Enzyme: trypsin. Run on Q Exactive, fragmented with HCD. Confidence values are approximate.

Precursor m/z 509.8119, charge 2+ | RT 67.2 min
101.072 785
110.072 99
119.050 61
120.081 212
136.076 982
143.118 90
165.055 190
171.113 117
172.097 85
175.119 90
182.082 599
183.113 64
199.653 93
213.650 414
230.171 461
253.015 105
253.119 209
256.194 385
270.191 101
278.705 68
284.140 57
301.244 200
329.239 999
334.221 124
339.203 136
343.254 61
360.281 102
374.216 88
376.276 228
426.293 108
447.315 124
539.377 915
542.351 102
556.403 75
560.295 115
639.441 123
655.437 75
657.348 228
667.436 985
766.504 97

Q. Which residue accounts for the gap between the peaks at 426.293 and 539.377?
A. Gap: 113.084 | Match: leucine or isoleucine (L/I) | Residue mass: 113.084

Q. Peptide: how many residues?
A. Length: 7 residues.

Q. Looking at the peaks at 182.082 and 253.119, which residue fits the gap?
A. Peak-to-peak difference 71.037; matches alanine (A), residue mass 71.037.

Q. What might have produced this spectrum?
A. [TMT6plex]-VPIQVAY, probability 0.99

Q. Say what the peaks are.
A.
182.082: y1
253.119: y2
329.239: b1
426.293: b2
539.377: b3
667.436: b4
766.504: b5
301.244: a1
639.441: a4
143.118: internal-VA-28
171.113: internal-VA
339.203: internal-PIQ
101.072: immonium Q
136.076: immonium Y
230.171: cleaved tag

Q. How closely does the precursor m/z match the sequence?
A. By calculation the m/z is 509.8104, which means an error of +3.0 ppm.

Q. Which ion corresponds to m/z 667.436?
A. m/z 667.436 is assigned as b4, that is, the first 4 residues (VPIQ), charge 1+.